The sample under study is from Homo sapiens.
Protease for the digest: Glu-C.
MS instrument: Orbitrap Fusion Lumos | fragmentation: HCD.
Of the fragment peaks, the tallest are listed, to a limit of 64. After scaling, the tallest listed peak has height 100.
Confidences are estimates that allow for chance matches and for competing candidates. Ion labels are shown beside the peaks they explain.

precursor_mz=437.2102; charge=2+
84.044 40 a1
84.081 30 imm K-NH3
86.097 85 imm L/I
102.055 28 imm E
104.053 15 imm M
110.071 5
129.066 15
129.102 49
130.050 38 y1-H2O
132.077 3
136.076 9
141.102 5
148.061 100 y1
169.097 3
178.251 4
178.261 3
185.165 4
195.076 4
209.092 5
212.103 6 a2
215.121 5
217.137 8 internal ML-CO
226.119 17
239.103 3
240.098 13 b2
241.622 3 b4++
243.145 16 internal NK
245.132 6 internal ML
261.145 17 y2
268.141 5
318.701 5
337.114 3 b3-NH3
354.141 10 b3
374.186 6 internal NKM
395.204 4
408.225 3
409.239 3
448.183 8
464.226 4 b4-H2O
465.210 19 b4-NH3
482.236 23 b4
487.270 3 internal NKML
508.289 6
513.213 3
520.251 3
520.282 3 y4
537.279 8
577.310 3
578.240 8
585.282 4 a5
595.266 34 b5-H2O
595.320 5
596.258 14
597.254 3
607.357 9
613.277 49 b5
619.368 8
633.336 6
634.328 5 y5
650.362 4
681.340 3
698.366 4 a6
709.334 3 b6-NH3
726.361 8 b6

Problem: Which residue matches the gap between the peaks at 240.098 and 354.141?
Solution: Peak-to-peak difference 114.043; matches asparagine (N), residue mass 114.043.

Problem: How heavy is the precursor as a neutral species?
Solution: From (m/z − 1.00728) × 2 we get 872.406 Da.

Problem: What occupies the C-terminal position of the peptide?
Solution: Residue: glutamate (E).

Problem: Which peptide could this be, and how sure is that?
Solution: [Gln->pyro-Glu]-QQNKMLE (confidence 99%)

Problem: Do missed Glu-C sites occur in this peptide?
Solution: Missed sites: 0.